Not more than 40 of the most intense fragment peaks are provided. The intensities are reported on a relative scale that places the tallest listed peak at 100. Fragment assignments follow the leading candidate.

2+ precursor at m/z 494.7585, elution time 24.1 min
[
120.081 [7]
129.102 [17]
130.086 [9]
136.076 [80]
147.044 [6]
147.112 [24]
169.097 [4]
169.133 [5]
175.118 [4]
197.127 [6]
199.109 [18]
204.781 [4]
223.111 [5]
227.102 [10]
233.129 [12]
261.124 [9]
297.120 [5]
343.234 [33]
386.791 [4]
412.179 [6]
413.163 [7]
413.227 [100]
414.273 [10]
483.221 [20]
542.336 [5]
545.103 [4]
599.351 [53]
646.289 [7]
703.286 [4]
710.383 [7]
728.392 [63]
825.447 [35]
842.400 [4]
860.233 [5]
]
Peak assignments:
147.112,y1 +K
343.234,y3 +PV
414.273,y4 +A
542.336,y5 +Q
599.351,y6 +G
728.392,y7 +E
825.447,y8 +P
413.227,y8++
261.124,b2 +YP
646.289,b6
842.400,b8 +PV
129.102,y1-H2O
130.086,y1-NH3
710.383,y7-H2O
233.129,a2
169.097,internal AP
169.133,internal PV-CO
197.127,internal PV
199.109,internal PE-CO
227.102,internal PE
483.221,internal PEGQA
136.076,Imm-Y
Top candidate: YPEGQAPVK
Estimated probability: 99%
Elemental formula: C45H69N11O14
Monoisotopic mass: 987.5025 Da
Mass error: -0.1 ppm
Bond coverage: 7 of 8
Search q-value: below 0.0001
Protein: Transgelin-2 (TAGLN2, P37802)
Location: 70-78
Measured neutral mass: 987.502 Da
Cleavage: one end was not made by the enzyme
Order not fixed by the main ion series: P7-V8

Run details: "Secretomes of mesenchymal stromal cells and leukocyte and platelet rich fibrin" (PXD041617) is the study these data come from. Derived from Homo sapiens. Sample conditions: material: L-PRF conditioned medium; extract: conditioned medium, 3 kDa ultrafiltration. Proteolysis was carried out with trypsin. Peptides were fragmented with HCD and the spectra were recorded on LTQ Orbitrap Elite.